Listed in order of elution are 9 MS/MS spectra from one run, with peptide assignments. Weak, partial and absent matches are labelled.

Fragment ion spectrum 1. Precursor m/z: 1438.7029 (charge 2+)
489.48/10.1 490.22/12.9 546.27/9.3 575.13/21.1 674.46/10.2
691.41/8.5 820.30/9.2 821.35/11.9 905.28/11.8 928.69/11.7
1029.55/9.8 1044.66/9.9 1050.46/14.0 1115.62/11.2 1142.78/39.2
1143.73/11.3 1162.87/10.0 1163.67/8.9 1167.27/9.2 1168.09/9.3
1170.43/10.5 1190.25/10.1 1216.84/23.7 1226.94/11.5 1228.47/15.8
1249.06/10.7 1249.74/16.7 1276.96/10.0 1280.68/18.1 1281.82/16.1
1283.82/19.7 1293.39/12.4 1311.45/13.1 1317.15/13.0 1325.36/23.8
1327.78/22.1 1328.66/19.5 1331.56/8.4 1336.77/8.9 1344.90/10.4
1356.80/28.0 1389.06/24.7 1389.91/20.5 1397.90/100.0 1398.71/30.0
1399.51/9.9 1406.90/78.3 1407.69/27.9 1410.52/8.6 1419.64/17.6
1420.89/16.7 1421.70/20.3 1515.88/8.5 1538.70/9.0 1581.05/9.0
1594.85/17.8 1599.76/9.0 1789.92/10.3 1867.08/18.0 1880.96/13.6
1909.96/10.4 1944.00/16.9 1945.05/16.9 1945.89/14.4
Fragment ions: {"489.48": "y4", "575.13": "b5-H2O", "674.46": "b6-H2O", "820.30": "b7", "1029.55": "b9-H2O", "1280.68": "b11-NH3", "1594.85": "b13"}
Candidates, best first: {"ENHPDVQINLHC[+57.0215]HSTTGVTM[+15.9949]VTLQK isolated at M+1": "20%", "ENHPDVQIN[+0.9840]LHC[+57.0215]HSTTGVTM[+15.9949]VTLQK": "15%", "ENHPDVQINLHC[+57.0215]HSTTGVTM[+15.9949]VTLQ[+0.9840]K": "10%"}
The 1 Da shift has two readings: isotope or deamidation.

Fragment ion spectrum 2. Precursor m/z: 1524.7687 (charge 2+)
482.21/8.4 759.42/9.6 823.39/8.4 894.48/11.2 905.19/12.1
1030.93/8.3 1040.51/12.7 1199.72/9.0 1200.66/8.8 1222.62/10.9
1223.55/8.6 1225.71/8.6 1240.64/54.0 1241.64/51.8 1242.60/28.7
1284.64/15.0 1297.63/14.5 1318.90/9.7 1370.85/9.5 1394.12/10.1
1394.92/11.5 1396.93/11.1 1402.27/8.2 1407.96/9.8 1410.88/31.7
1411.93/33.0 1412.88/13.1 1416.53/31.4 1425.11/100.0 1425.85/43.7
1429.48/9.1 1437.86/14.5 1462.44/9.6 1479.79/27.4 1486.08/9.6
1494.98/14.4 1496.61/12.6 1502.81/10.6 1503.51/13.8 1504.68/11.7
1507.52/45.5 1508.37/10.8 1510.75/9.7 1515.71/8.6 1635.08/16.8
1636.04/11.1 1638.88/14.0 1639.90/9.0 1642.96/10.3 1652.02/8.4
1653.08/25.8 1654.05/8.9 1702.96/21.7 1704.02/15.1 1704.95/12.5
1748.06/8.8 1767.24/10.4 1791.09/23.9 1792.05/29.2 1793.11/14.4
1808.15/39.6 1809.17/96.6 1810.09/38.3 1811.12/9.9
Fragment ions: {"482.21": "b5", "823.39": "b8", "894.48": "b9", "905.19": "y16(2+)", "1030.93": "y9", "1222.62": "b12-H2O", "1223.55": "b12-H2O+i", "1240.64": "b12", "1241.64": "b12+i", "1394.92": "y13-NH3", "1411.93": "y13", "1412.88": "y13+i", "1425.11": "y26(2+)", "1515.71": "precursor-H2O(2+)", "1791.09": "y16-H2O", "1792.05": "y16-NH3", "1793.11": "y16-NH3+i", "1809.17": "y16", "1810.09": "y16+i"}
Candidates, best first: {"AEGHSPMLAAC[+57.0215]DLQRPNAVTQLQ[+0.9840]VVGER": "20%", "AEGHSPMLAAC[+57.0215]DLQRPNAVTQ[+0.9840]LQVVGER": "20%", "AEGHSPMLAAC[+57.0215]DLQRPN[+0.9840]AVTQLQVVGER": "20%", "AEGHSPMLAAC[+57.0215]DLQ[+0.9840]RPNAVTQLQVVGER": "20%"}

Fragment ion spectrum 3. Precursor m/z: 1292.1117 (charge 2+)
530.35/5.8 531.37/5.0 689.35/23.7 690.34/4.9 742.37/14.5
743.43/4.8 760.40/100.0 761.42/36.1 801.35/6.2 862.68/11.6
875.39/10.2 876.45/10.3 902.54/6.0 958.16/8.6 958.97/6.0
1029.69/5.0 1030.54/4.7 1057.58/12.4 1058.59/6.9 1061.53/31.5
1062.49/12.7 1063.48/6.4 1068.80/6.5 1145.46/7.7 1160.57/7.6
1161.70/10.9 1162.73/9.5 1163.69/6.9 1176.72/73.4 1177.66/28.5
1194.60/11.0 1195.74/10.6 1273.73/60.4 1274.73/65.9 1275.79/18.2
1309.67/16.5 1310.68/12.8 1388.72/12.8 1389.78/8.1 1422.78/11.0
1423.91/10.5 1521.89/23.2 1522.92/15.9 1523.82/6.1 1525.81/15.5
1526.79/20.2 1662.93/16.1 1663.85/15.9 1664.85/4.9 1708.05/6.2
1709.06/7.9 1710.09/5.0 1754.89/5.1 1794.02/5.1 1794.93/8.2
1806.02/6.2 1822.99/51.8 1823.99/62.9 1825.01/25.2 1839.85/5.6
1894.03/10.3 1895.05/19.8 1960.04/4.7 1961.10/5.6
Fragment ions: {"530.35": "b5-H2O", "689.35": "y7", "690.34": "y7+i", "742.37": "y8-H2O", "760.40": "y8", "761.42": "y8+i", "875.39": "y9", "902.54": "b8-H2O", "1029.69": "a9", "1057.58": "b9", "1058.59": "b9+i", "1061.53": "y10", "1062.49": "y10+i", "1068.80": "y19(2+)", "1160.57": "y11", "1161.70": "y21(2+)", "1176.72": "b10-H2O", "1194.60": "b10", "1273.73": "y12", "1309.67": "b11", "1310.68": "b11+i", "1388.72": "y13", "1389.78": "y13+i", "1422.78": "b12", "1423.91": "b12+i", "1521.89": "b13", "1522.92": "b13+i", "1525.81": "y14", "1662.93": "y15", "1663.85": "y15+i", "1708.05": "b14", "1709.06": "b14+i", "1794.02": "y16", "1794.93": "a15", "1806.02": "b15-NH3", "1822.99": "b15", "1823.99": "b15+i", "1894.03": "b16"}
Candidates, best first: {"FIGETLQMHHDLVWDAPASDGSR isolated at M+1": "99%"}

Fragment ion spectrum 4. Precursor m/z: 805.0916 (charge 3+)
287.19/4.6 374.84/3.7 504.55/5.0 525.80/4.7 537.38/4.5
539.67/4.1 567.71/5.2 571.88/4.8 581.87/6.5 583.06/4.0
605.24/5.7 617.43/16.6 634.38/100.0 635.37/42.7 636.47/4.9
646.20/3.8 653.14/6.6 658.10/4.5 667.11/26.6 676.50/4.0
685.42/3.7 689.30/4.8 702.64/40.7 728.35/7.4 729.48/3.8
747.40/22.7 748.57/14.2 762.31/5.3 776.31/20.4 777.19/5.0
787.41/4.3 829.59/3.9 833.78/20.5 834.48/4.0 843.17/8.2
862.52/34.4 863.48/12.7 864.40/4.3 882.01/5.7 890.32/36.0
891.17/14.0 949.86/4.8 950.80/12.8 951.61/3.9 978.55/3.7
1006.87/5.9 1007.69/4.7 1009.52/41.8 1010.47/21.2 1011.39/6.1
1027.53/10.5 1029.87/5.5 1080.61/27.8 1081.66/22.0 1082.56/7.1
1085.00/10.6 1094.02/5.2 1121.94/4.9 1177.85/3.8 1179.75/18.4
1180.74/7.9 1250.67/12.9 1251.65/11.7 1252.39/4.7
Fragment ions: {"537.38": "y5", "634.38": "y6", "635.37": "y6+i", "667.11": "b12(2+)", "702.64": "b13(2+)", "728.35": "b6", "747.40": "y7", "748.57": "y7+i", "776.31": "b14(2+)", "833.78": "b15(2+)", "843.17": "y16(2+)", "862.52": "y8", "863.48": "y8+i", "890.32": "b16(2+)", "1009.52": "y9", "1010.47": "y9+i", "1080.61": "y10", "1081.66": "y10+i", "1179.75": "y11", "1180.74": "y11+i", "1250.67": "y12", "1251.65": "y12+i"}
Candidates, best first: {"LIKDEEPSHIAVAFDLPGGTFR isolated at M+1": "99%"}

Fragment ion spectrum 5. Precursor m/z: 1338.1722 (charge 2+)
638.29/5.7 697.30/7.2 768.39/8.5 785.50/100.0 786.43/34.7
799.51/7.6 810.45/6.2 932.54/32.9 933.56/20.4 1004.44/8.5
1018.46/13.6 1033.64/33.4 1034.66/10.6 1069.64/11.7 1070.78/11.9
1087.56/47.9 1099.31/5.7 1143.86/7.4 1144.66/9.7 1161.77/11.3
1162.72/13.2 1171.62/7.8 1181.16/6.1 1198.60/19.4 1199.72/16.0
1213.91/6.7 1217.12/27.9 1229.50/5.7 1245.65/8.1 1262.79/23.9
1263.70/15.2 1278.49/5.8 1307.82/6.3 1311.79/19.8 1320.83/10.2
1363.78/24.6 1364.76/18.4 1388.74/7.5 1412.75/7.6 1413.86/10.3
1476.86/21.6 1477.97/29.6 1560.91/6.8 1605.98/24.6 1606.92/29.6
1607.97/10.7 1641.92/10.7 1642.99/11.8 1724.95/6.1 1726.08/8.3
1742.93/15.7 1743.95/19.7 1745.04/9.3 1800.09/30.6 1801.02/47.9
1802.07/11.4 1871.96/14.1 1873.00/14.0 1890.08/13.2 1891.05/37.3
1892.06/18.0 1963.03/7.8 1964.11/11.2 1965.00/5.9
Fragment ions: {"768.39": "y8-NH3", "785.50": "y8", "786.43": "y8+i", "932.54": "y9 or b9", "1033.64": "y10", "1034.66": "y10+i", "1069.64": "b10", "1144.66": "y11-NH3", "1161.77": "y11", "1181.16": "y22(2+)", "1198.60": "b11", "1199.72": "b11+i", "1245.65": "y12-NH3", "1262.79": "y12", "1263.70": "y12+i", "1311.79": "b12", "1363.78": "y13", "1364.76": "y13+i", "1412.75": "b13", "1476.86": "y14", "1605.98": "y15", "1606.92": "y15+i", "1641.92": "b15", "1642.99": "b15+i", "1742.93": "y16 or b16", "1800.09": "y17", "1871.96": "b17-H2O", "1890.08": "b17", "1963.03": "y18", "1964.11": "y18+i"}
Candidates, best first: {"LEAGMPLYGHELTTQTFPSQAGLGR isolated at M+1": "60%", "LEAGMPLYGHELTTQTFPSQ[+0.9840]AGLGR": "35%"}
The 1 Da shift has two readings: isotope or deamidation.

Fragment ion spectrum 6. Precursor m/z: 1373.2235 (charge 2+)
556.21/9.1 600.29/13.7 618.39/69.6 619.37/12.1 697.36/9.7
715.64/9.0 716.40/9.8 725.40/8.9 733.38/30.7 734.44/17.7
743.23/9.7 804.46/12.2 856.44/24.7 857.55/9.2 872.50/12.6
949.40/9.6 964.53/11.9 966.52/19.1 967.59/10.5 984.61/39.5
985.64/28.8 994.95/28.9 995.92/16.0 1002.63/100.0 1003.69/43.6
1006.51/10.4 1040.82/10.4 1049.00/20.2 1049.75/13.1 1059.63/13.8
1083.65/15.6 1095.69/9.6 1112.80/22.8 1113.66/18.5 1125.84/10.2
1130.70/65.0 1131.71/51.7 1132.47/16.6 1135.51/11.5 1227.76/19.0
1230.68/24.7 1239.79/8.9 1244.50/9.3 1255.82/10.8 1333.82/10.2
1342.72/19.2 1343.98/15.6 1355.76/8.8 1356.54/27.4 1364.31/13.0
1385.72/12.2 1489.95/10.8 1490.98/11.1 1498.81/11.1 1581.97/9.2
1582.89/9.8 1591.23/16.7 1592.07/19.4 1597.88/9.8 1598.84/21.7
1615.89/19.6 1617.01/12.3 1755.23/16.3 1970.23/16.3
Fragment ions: {"618.39": "y5", "619.37": "y5+i", "716.40": "y6-NH3", "733.38": "y6", "734.44": "y6+i", "804.46": "y7", "872.50": "b15(2+)", "964.53": "a9", "984.61": "y9-H2O", "985.64": "y9-H2O+i", "1002.63": "y9", "1003.69": "y9+i", "1130.70": "y10", "1131.71": "y10+i", "1342.72": "y12", "1364.31": "precursor-H2O(2+)", "1385.72": "b12-H2O", "1489.95": "y13", "1490.98": "y13+i", "1498.81": "b13-H2O", "1597.88": "b14-H2O", "1598.84": "b14-NH3", "1615.89": "b14", "1617.01": "b14+i"}
Candidates, best first: {"SYGLLDQNTYTFLVKPTAN[+0.9840]KTEIK": "50%"}

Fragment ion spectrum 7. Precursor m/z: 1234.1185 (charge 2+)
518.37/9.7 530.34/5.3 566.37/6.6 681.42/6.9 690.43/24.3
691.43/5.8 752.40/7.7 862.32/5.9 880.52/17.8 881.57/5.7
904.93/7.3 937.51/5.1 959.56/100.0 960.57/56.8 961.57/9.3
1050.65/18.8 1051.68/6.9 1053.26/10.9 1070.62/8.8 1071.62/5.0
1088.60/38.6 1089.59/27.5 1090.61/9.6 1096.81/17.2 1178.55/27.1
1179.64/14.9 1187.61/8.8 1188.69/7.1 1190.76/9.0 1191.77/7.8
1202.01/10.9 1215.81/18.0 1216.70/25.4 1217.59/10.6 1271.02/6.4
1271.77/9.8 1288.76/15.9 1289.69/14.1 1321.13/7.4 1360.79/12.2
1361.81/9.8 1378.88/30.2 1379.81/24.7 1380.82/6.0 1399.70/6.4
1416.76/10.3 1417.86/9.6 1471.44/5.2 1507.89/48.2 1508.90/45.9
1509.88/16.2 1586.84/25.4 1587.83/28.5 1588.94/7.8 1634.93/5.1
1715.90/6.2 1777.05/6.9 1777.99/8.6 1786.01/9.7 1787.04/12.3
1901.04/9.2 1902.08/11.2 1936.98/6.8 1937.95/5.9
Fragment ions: {"518.37": "y4", "566.37": "b5", "681.42": "b6", "690.43": "y6", "691.43": "y6+i", "752.40": "b7", "880.52": "b8", "881.57": "b8+i", "937.51": "b9", "959.56": "y9", "960.57": "y9+i", "1050.65": "b10", "1051.68": "b10+i", "1070.62": "y10-H2O", "1088.60": "y10", "1089.59": "y10+i", "1178.55": "b11", "1179.64": "b11+i", "1187.61": "y11", "1188.69": "y11+i", "1271.77": "y12-NH3", "1288.76": "y12", "1289.69": "y12+i", "1360.79": "b13-H2O", "1378.88": "b13", "1379.81": "b13+i", "1399.70": "y13-NH3", "1416.76": "y13", "1417.86": "y13+i", "1507.89": "b14", "1508.90": "b14+i", "1586.84": "y15", "1587.83": "b15-NH3", "1588.94": "b15-NH3+i", "1777.05": "b17", "1777.99": "b17+i", "1786.01": "y17", "1787.04": "y17+i", "1901.04": "y18", "1902.08": "y18+i"}
Candidates, best first: {"MHALIDAQGLQTVEPGDGDMVLR isolated at M+1": "98%"}

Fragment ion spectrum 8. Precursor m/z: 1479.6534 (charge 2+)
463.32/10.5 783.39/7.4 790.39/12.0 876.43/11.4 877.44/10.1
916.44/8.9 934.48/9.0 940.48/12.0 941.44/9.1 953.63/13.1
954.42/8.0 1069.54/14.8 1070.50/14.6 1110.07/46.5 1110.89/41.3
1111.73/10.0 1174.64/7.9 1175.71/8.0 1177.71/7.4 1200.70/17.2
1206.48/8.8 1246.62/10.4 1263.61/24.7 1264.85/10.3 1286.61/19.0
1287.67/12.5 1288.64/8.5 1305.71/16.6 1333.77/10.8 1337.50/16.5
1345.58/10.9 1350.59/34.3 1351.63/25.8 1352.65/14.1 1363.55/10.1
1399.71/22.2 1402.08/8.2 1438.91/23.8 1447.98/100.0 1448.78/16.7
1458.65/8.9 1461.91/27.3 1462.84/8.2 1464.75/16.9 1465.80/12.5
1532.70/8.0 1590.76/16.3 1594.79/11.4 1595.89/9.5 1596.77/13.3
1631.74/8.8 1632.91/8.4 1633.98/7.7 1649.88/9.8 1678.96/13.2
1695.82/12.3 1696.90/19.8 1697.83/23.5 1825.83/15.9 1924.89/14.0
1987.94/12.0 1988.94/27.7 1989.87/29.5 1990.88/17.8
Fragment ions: {"463.32": "y5", "940.48": "y10", "941.44": "y10+i", "1069.54": "y11", "1206.48": "y12", "1263.61": "y13", "1345.58": "b12-H2O", "1350.59": "y14", "1351.63": "y14+i", "1363.55": "b12", "1594.79": "y16", "1595.89": "y16+i", "1695.82": "y17", "1987.94": "y19"}
Candidates, best first: {"GLDYYTGTVYETMLSGHESM[+15.9949]GSVSSGGR isolated at M+1": "90%"}

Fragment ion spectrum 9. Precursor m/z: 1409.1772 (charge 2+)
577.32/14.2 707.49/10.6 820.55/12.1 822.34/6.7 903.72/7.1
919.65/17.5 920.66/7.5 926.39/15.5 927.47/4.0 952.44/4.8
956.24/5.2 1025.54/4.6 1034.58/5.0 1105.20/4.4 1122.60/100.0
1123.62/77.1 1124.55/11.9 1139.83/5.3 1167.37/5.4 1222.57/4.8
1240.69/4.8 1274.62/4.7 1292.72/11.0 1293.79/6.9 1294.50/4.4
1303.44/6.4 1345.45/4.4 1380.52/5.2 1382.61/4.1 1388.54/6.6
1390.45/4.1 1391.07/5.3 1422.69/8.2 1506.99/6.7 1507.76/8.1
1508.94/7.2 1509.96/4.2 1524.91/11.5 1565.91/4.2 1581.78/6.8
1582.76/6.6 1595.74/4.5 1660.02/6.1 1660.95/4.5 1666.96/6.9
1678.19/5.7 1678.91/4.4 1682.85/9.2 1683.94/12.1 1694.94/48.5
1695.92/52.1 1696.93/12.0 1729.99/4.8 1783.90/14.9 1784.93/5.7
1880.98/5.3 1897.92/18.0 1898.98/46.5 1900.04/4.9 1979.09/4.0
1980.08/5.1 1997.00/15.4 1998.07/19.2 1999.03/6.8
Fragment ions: {"577.32": "b5-NH3 or y5", "707.49": "b6", "820.55": "b7", "822.34": "y7-NH3", "919.65": "b8", "920.66": "b8+i", "926.39": "y8", "927.47": "y8+i", "1025.54": "y9", "1122.60": "y10", "1123.62": "y10+i", "1292.72": "y12", "1293.79": "y12+i", "1507.76": "b14-NH3", "1508.94": "b14-NH3+i", "1524.91": "b14", "1581.78": "b15", "1582.76": "b15+i", "1595.74": "y15", "1666.96": "a16", "1682.85": "y16", "1694.94": "b16", "1695.92": "b16+i", "1783.90": "y17", "1784.93": "y17+i", "1880.98": "y18-NH3", "1897.92": "y18", "1979.09": "y19-H2O", "1980.08": "y19-H2O+i", "1997.00": "y19", "1998.07": "y19+i"}
Candidates, best first: {"NHQVDLLVNTSSSEGIPVSMMEAMAR isolated at M+1": "70%", "NHQVDLLVN[+0.9840]TSSSEGIPVSMMEAMAR": "30%"}
The 1 Da shift has two readings: isotope or deamidation.

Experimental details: Species sampled: Cutibacterium granulosum DSM 20700. The sample was digested using trypsin. These are CID spectra acquired on Orbitrap Fusion Lumos. Fragment tolerance: 0.5 m/z.